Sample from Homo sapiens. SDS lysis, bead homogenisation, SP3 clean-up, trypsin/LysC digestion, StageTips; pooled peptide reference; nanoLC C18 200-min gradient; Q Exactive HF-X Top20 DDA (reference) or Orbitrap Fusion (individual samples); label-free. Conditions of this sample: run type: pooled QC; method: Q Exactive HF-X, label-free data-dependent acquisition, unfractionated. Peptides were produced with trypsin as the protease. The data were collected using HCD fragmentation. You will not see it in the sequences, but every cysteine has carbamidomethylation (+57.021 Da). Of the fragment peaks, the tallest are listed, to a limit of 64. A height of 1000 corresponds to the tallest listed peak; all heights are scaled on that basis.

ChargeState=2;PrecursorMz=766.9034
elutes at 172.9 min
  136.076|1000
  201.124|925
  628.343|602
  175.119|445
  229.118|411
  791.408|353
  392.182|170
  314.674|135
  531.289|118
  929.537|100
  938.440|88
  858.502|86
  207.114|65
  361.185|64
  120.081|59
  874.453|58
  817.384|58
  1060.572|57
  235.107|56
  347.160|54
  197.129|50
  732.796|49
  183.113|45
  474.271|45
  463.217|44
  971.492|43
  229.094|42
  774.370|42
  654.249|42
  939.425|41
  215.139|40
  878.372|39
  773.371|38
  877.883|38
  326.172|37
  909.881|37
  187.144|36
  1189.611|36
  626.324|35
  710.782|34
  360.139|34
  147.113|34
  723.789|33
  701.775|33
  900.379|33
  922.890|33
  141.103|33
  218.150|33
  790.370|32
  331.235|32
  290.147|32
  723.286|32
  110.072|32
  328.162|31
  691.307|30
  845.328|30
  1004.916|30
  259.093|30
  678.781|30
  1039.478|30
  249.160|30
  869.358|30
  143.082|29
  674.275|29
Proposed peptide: LTEEMAGLDEIIAK
Match confidence: fairly confident
PTMs: none
Elemental formula: C66H113N15O24S
Error: +7.7 ppm
Share of listed intensity explained: 23%
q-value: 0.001
Specificity: one end was not made by the enzyme
Residues whose order the peaks leave open: L1-T2, G7-I11
What each peak is: 147.113 y1, 218.150 y2, 331.235 y3, 858.502 y8, 929.537 y9, 1060.572 y10, 1189.611 y11, 215.139 b2, 201.124 y2-17, 197.129 b2-18, 326.172 b3-18, 187.144 a2, 360.139 TEE internal